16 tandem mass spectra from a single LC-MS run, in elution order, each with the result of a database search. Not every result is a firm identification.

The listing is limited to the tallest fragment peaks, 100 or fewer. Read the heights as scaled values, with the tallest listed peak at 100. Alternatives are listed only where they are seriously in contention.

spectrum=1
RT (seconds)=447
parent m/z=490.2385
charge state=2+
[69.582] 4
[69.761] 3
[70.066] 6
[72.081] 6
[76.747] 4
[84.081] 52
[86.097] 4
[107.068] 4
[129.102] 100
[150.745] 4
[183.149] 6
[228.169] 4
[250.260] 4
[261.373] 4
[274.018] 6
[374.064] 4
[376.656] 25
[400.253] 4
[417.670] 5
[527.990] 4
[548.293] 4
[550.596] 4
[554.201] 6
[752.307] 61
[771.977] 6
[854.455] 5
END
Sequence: KVPTSC(cam)C(cam)K
Chance of being right: 30%
Neutral mass: 978.462 Da
Matched peaks: y4 554.201, y6 752.307, y6++ 376.656, b2 228.169, y1-H2O 129.102, y7-NH3++ 417.670, immonium P 70.066, immonium V 72.081, immonium K-NH3 84.081

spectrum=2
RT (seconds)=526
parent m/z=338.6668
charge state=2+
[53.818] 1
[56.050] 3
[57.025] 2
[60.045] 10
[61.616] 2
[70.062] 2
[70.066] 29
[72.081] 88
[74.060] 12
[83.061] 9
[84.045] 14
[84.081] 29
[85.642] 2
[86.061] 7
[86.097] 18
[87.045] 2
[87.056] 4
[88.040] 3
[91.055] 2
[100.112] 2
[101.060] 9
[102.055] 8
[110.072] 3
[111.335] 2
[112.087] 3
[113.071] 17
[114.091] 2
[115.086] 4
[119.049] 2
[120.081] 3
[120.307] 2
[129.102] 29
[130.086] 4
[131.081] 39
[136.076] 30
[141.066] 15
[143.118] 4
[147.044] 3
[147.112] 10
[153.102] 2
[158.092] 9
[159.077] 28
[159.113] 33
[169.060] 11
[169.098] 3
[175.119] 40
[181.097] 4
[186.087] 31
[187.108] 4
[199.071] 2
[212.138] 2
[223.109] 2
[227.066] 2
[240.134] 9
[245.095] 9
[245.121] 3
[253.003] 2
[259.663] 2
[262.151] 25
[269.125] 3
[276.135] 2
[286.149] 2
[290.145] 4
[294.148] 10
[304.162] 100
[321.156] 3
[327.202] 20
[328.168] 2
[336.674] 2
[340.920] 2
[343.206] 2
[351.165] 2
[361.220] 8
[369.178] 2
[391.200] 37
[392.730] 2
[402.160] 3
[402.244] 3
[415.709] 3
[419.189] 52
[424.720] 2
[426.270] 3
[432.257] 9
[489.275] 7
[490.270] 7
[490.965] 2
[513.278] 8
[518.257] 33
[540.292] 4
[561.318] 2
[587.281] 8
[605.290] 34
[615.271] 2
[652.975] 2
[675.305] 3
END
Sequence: none found
Neutral mass: 675.319 Da

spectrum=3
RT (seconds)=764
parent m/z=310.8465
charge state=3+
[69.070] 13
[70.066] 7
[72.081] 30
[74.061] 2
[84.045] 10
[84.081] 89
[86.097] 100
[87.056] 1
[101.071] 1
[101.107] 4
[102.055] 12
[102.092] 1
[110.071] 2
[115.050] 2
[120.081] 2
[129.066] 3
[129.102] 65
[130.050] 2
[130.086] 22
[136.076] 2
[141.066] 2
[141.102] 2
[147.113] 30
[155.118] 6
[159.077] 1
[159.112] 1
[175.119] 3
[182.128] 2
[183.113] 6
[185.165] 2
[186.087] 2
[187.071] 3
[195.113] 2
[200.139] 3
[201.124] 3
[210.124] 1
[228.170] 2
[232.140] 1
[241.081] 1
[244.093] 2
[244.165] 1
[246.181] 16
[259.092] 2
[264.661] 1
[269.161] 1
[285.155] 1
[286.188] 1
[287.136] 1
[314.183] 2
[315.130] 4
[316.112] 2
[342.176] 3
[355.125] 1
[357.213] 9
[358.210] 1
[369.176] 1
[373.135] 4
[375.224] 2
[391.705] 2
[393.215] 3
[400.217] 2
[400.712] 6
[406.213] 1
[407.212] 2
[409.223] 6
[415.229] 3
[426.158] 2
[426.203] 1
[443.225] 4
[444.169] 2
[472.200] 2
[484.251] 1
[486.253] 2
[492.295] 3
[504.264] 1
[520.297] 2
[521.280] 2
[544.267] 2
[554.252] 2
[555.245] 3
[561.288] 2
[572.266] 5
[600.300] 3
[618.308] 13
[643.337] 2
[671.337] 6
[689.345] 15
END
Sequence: IKAGGEEVK
Chance of being right: 90%
PTMs: none | Backbone bonds with an ion: 8 of 8 | Neutral mass: 929.518 Da | Order not shown by the fragments: none
Matched peaks: y1 147.113, y1++ 74.061, y2 246.181, y3 375.224, y4 504.264, y5 561.288, y6 618.308, y7 689.345, y8++ 409.223, y1-H2O 129.102, y1-NH3 130.086, y2-H2O 228.170, y3-H2O 357.213, y4-H2O 486.253, y6-H2O 600.300, y7-H2O 671.337, y8-H2O++ 400.217, y8-NH3++ 400.712, int GG-CO 87.056, int AG-CO 101.071, int GG 115.050, int AG 129.066, int GE-CO 159.077, int AGG 186.087, int GE 187.071, int KA 200.139, int EE-H2O 241.081, int GGE 244.093, int EE 259.092, int KAGG 314.183, int AGGE 315.130, int GEE 316.112, int GGEE 373.135, immonium V 72.081, immonium E-H2O 84.045, immonium K-NH3 84.081, immonium L/I 86.097, immonium K 101.107, immonium E 102.055

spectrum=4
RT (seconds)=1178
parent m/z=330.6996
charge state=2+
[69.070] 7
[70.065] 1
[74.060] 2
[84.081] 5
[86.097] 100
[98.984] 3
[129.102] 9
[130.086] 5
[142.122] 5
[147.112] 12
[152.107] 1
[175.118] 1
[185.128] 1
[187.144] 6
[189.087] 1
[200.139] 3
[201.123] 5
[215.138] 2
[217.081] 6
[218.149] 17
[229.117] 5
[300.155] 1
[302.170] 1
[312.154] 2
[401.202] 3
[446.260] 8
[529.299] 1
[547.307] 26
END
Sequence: no reliable match
Neutral mass: 659.385 Da

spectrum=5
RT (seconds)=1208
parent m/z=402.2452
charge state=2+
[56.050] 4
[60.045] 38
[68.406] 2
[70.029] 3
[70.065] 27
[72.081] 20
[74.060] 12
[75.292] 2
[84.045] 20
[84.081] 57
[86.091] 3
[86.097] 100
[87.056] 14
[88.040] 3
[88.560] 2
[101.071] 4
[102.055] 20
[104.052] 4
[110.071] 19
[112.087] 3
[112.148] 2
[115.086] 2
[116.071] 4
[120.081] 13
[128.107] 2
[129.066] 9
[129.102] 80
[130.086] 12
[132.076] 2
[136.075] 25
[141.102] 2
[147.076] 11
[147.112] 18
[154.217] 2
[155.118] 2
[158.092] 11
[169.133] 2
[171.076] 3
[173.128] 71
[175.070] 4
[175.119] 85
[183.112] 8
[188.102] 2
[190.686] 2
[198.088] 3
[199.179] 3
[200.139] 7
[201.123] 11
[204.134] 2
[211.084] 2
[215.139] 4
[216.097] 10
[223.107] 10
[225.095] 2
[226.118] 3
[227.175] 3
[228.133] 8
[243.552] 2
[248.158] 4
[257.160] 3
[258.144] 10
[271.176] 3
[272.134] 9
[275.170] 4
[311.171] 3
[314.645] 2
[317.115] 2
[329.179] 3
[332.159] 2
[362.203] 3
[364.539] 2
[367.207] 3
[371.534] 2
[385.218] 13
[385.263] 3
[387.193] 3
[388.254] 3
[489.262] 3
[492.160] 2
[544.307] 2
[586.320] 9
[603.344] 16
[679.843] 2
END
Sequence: not identified
Neutral mass: 802.476 Da

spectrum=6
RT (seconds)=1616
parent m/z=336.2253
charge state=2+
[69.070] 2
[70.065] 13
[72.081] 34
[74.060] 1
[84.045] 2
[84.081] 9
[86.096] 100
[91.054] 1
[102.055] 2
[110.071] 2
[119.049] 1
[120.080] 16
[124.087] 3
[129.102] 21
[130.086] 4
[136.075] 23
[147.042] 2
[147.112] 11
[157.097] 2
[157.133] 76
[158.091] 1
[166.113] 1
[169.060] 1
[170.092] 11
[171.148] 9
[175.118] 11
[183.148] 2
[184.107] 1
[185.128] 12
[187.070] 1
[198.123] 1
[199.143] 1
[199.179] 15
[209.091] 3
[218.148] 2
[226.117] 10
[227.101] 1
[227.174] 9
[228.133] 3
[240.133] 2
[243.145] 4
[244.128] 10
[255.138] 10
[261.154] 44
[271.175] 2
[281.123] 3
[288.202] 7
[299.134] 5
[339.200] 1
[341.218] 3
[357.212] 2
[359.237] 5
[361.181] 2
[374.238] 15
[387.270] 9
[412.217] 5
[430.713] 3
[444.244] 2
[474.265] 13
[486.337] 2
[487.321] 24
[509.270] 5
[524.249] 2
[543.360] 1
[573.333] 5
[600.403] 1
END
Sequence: unknown
Neutral mass: 670.436 Da

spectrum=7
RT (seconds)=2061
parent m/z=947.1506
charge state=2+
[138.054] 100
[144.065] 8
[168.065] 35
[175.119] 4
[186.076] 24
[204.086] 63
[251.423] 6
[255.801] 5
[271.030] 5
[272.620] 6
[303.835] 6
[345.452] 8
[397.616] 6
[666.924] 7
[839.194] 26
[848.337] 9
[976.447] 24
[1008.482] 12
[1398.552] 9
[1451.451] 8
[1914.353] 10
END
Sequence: unassigned
Neutral mass: 1892.287 Da

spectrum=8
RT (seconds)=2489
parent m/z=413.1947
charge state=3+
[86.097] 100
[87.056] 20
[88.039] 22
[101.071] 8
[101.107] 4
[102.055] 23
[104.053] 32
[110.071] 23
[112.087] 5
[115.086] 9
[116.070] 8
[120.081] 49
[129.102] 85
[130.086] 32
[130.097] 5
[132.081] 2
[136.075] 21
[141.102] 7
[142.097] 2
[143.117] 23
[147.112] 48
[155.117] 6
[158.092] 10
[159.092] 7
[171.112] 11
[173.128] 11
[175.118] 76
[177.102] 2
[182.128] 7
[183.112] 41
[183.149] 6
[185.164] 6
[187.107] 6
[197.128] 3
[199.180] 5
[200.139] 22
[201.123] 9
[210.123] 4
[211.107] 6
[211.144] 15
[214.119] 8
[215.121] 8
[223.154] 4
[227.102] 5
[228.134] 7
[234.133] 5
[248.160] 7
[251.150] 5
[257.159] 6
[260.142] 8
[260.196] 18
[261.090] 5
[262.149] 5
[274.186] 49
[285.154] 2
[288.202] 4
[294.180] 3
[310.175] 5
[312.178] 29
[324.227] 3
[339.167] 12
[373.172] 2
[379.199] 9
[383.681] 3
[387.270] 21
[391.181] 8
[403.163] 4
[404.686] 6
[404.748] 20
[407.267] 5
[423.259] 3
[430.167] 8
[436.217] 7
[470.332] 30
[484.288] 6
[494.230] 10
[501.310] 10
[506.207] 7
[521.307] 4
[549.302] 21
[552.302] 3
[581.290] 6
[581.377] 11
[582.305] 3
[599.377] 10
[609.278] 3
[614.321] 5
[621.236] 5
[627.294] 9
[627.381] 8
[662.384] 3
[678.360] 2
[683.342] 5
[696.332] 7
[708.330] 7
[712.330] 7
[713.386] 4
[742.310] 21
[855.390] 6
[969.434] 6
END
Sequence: unassigned
Neutral mass: 1236.562 Da

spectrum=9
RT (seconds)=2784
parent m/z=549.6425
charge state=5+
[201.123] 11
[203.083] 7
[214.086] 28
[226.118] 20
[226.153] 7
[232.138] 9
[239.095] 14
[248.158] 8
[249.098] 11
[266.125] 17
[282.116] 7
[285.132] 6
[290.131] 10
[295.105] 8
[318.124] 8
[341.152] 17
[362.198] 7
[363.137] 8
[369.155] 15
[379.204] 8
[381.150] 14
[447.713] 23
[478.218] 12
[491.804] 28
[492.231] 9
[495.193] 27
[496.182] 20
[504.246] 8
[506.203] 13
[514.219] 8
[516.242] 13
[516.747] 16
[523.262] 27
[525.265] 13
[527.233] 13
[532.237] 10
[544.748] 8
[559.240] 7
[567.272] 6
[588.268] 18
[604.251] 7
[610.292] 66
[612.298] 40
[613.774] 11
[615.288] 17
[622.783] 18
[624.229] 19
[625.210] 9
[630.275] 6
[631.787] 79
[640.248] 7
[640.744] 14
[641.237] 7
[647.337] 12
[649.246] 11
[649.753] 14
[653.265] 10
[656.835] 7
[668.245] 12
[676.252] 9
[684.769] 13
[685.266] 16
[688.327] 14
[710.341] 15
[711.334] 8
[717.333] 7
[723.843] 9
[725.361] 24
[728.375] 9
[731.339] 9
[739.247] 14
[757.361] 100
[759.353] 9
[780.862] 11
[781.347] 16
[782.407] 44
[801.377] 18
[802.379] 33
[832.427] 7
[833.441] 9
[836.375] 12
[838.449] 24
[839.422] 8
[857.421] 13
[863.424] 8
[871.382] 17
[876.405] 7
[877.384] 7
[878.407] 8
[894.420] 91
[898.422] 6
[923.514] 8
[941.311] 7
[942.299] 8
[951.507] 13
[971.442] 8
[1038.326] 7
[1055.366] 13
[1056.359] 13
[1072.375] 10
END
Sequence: unidentified
Neutral mass: 2743.176 Da

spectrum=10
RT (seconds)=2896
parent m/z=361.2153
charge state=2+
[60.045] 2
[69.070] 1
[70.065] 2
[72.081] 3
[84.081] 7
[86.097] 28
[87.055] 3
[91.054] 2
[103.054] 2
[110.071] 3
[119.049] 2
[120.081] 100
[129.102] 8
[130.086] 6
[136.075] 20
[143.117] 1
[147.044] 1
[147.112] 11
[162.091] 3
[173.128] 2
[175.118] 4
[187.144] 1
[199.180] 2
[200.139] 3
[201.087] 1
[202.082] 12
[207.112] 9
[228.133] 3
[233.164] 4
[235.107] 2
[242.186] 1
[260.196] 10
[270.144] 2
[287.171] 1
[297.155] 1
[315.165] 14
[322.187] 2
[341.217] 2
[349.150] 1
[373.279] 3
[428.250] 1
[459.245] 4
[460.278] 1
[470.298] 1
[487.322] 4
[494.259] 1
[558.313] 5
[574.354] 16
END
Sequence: GTVGFLK
Chance of being right: 25%
Also possible: GLGSIFK [5%]
Another sequence also explains some of the peaks.
Neutral mass: 720.416 Da
Matched peaks (top candidate): y1 147.112, y2 260.196, b4 315.165, y1-H2O 129.102, y1-NH3 130.086, y2-H2O 242.186, b4-H2O 297.155, a4 287.171, immonium V 72.081, immonium K-NH3 84.081, immonium L/I 86.097, immonium F 120.081

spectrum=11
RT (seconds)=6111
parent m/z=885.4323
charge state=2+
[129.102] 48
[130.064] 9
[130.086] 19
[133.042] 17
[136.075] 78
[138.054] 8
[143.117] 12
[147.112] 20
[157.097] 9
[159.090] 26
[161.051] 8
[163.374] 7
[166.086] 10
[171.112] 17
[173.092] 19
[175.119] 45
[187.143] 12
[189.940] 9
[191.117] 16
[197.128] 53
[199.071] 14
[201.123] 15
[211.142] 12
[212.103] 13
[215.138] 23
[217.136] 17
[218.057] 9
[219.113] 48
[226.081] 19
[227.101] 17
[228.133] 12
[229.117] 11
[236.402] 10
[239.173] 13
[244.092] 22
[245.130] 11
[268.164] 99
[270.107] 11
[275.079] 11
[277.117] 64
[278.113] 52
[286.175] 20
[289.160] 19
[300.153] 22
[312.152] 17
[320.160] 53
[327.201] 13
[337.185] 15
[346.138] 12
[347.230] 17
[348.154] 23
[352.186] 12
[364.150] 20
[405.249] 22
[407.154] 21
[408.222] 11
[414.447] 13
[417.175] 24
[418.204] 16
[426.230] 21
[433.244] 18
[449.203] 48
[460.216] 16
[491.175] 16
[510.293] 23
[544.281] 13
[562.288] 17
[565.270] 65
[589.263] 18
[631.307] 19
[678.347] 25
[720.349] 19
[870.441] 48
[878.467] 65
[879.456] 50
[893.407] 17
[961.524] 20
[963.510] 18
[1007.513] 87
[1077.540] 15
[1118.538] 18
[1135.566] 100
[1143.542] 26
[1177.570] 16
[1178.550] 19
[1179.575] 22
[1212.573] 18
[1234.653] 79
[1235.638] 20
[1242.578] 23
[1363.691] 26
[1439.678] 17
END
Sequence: no confident match
Neutral mass: 1768.850 Da

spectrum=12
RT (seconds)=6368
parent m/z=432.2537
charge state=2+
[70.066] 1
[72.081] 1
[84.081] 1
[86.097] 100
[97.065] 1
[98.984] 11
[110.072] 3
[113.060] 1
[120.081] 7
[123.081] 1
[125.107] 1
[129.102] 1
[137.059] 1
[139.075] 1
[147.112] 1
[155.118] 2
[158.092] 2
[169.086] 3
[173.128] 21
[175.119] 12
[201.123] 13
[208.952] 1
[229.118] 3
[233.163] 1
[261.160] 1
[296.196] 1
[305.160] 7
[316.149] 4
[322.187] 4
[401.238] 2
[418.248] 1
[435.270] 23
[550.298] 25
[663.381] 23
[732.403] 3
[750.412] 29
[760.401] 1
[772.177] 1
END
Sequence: LSLDIFR
Chance of being right: 50%
Also possible: ISLDLFR [50%]
Leucine and isoleucine cannot be told apart here.
Neutral mass: 862.493 Da
Matched peaks (top candidate): y1 175.119, y2 322.187, y3 435.270, y4 550.298, y5 663.381, y6 750.412, b2 201.123, y1-NH3 158.092, y2-NH3 305.160, y3-NH3 418.248, y6-H2O 732.403, b3-H2O 296.196, a2 173.128, int LD 229.118, int IF-CO 233.163, int IF 261.160, int SLD 316.149, immonium L/I 86.097, immonium F 120.081

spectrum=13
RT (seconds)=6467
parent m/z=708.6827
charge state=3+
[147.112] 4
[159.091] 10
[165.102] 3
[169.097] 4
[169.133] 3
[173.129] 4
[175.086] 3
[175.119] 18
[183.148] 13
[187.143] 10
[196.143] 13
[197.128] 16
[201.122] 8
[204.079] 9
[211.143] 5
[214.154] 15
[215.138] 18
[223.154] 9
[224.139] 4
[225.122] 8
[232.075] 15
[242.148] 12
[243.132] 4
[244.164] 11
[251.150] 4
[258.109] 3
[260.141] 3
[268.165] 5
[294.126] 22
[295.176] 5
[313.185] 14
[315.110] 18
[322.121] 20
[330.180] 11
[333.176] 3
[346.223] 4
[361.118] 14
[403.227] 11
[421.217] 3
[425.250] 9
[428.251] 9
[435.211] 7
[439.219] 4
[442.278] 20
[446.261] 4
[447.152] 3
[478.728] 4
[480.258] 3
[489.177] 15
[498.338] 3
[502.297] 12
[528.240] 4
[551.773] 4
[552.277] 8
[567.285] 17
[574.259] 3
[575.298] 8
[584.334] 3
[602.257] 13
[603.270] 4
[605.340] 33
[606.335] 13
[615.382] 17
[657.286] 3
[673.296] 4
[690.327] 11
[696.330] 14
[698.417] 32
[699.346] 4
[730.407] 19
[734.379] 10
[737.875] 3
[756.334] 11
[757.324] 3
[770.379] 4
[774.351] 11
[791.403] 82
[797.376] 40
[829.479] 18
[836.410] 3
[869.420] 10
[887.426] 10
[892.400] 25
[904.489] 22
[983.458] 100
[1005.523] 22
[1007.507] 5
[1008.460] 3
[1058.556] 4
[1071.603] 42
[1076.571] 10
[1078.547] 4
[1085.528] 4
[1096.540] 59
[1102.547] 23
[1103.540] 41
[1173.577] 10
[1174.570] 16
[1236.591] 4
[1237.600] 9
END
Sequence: unknown
Neutral mass: 2123.026 Da

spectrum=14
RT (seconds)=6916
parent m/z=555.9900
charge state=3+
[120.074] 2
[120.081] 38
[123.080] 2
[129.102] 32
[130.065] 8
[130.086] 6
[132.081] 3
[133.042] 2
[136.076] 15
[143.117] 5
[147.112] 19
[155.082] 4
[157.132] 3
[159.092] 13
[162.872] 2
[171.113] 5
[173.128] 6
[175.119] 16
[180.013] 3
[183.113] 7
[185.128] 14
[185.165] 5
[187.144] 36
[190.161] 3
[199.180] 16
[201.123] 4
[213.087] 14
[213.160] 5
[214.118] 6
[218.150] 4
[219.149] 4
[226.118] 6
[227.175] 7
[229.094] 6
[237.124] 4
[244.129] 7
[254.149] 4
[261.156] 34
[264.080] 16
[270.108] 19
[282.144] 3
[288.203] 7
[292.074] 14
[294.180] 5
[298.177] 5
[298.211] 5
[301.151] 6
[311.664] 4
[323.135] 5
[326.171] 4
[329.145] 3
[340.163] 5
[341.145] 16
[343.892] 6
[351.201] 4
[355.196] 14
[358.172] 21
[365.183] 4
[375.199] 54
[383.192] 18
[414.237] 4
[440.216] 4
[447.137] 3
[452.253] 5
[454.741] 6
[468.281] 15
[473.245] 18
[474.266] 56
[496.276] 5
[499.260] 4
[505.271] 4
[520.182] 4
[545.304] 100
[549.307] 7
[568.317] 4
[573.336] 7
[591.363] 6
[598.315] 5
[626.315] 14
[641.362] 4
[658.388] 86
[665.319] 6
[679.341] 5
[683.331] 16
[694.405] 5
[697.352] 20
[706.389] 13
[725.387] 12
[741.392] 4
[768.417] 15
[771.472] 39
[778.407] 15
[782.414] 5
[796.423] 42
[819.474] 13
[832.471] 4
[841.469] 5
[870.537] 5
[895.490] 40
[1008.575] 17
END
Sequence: none found
Neutral mass: 1664.948 Da

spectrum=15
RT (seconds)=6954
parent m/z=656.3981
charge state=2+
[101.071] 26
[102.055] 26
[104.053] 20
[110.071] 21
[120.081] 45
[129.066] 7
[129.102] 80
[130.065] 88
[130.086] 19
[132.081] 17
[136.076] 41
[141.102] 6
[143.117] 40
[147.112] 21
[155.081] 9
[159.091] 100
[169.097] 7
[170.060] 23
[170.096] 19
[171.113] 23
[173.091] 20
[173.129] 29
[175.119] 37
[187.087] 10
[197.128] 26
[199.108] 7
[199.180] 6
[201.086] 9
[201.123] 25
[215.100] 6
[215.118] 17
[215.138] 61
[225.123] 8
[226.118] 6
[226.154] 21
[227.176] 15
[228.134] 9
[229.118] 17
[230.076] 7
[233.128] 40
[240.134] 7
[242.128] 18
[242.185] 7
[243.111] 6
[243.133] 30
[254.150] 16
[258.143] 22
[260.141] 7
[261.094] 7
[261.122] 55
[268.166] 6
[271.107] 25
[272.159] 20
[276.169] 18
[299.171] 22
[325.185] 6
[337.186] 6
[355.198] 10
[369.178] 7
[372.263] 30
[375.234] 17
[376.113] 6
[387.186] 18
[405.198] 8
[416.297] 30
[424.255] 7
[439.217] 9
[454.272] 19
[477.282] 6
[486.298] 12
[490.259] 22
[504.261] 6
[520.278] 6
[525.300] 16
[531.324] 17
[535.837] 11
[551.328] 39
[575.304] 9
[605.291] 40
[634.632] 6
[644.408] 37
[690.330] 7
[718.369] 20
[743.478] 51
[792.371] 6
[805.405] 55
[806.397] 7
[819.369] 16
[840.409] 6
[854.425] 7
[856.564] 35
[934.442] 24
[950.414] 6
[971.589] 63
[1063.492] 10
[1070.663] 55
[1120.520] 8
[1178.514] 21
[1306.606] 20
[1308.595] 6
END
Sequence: no peptide assigned
Neutral mass: 1310.782 Da

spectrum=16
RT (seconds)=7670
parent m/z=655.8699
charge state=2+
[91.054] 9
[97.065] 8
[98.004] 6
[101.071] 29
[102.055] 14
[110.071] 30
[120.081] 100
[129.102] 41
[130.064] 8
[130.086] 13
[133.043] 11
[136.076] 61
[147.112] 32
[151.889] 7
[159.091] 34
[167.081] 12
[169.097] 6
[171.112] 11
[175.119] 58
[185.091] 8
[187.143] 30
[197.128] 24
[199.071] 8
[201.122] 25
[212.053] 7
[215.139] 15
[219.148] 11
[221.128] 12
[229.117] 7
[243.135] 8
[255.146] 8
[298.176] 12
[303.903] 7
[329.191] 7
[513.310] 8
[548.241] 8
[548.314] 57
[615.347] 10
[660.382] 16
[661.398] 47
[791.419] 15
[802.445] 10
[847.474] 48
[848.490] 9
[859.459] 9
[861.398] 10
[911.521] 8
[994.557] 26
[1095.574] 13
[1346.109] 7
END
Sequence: not identified
Neutral mass: 1309.725 Da

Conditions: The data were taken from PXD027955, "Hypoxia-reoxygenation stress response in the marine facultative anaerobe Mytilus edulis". Source species: Mytilus edulis. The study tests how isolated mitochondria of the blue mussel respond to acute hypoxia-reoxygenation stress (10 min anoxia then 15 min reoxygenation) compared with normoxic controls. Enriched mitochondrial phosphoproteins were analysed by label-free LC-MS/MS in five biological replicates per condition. Sample details: material: digestive gland mitochondria; extract: phosphoprotein enrichment; treatment: hypoxia-reoxygenation (10 min anoxia, 15 min reoxygenation). Enzyme: trypsin. MS instrument: Q Exactive.